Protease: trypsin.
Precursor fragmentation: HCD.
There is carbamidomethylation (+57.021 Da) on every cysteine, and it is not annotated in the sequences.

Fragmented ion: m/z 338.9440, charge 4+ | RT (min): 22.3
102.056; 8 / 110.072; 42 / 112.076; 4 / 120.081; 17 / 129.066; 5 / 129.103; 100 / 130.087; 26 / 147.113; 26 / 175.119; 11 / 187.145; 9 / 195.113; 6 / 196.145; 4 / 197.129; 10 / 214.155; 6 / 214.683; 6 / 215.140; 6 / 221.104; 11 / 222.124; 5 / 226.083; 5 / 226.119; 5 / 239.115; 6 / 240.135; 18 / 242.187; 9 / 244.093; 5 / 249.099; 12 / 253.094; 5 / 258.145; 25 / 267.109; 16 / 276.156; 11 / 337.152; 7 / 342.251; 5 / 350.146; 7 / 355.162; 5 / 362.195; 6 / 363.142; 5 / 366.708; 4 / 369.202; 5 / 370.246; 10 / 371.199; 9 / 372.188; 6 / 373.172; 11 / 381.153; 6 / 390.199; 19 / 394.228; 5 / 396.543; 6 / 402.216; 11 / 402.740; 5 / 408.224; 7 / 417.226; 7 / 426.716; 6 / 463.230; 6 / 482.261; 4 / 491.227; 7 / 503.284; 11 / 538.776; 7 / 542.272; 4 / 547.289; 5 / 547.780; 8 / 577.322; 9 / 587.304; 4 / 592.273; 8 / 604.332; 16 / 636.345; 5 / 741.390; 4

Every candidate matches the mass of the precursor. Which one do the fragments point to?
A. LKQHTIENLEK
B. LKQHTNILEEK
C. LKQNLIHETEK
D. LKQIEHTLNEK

D: LKQIEHTLNEK.

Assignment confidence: 0.99
Fragment assignments:
ion	m/z
immonium E	102.056
immonium H	110.072
y1-H2O	129.103
y1-NH3	130.087
y1	147.113
internal TL-CO	187.145
internal TL-H2O	197.129
internal TL	215.140
internal HT-H2O	221.104
internal NE-H2O	226.083
internal HT	239.115
b2	242.187
internal NE	244.093
internal EH-H2O	249.099
y2-H2O	258.145
internal EH	267.109
y2	276.156
a3	342.251
y6-H2O²⁺	362.195
b6-NH3²⁺	366.708
b3	370.246
y6²⁺	371.199
y3-H2O	372.188
y3-NH3	373.172
y3	390.199
b7-NH3²⁺	417.226
y7-H2O²⁺	426.716
y4	503.284
y9-H2O²⁺	547.289
y9-NH3²⁺	547.780
y5-NH3	587.304
y5	604.332
y6	741.390